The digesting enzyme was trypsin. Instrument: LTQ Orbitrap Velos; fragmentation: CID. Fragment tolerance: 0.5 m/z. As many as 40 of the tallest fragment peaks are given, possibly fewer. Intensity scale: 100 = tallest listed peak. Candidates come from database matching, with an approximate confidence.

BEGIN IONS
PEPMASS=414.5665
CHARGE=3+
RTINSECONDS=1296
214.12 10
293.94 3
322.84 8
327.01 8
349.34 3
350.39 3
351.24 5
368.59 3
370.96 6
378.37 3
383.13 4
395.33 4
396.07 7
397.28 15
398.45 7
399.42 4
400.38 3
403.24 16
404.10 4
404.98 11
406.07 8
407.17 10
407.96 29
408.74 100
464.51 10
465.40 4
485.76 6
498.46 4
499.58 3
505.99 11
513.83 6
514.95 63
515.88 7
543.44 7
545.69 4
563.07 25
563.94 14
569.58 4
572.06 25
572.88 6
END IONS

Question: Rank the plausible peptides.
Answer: DPTNLQGKLQK
Posterior probability: 90%
Close rivals: VNTLIRPDGEK 5%
More than one peptide fits the precursor and some of the fragments.

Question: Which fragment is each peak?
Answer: 351.24 y6^2 | 407.96 y7^2 | 514.95 y9^2 | 408.74 prec-H2O^3

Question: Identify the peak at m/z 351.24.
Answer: The ion observed at m/z 351.24 is y6^2. It represents the last 6 residues (QGKLQK), charge 2+.

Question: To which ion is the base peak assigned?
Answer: m/z 408.74, ion prec-H2O^3, the whole peptide after loss of water.

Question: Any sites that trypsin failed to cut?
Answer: 1; cleavage was missed after K8.